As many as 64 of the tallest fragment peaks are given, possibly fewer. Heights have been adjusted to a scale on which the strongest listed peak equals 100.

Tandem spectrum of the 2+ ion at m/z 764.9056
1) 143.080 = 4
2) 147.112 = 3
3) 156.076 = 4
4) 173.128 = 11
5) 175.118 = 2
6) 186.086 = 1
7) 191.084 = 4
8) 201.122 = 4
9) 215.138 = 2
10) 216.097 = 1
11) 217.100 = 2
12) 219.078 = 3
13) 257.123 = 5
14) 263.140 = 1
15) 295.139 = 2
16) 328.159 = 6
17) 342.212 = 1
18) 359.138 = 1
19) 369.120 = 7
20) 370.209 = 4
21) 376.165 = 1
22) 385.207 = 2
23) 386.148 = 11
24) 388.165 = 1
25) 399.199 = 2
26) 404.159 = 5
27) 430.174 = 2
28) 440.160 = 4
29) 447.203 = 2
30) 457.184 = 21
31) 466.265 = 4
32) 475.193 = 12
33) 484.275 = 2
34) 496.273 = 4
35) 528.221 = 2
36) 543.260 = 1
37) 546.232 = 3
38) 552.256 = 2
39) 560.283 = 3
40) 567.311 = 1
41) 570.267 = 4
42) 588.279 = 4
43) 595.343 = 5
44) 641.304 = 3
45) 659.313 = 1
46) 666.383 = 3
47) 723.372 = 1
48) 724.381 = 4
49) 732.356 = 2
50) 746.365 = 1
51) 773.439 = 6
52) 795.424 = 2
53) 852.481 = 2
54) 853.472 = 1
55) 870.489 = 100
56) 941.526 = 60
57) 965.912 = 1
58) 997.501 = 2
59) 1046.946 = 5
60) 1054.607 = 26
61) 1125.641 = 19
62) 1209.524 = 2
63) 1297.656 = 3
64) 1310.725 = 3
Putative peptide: SMGGAAIAPPTSLVEK
Est. probability: 0.90
Modifications: none; Error: -0.0 ppm; Share of listed intensity explained: 79%; Backbone bonds with an ion: 7 of 15
Matched peaks:
AA internal: 143.08
y1: 147.11
SL-CO internal: 173.13
GGA internal: 186.09
a2: 191.08
SL internal: 201.12
b2: 219.08
GGAA internal: 257.12
a5: 376.17
b5-H2O: 386.15
b5: 404.16
a6: 447.20
b6-H2O: 457.18
b6: 475.19
PPTSL internal: 496.27
a7: 560.28
b7-H2O: 570.27
b7: 588.28
PPTSLV internal: 595.34
b8-H2O: 641.30
b8: 659.31
y7: 773.44
y8-H2O: 852.48
y8-NH3: 853.47
y8: 870.49
y9: 941.53
y10: 1054.61
y11: 1125.64
y14: 1310.73

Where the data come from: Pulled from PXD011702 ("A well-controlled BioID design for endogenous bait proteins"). Biological source: Homo sapiens. Recorded for this sample: strain: HCT116; material: cells; treatment: doxorubicin and biotin; dose: doxorubicin 1 µM; biotin 50 µM; time: 24 h; medium: McCoy's 5A with dialyzed FBS; extract: streptavidin enrichment of biotinylated proteins. Digest: trypsin. The peptides were measured on Q Exactive. Peaks come from MaxQuant's processed lists, in which most multiply charged fragments are given as 1+.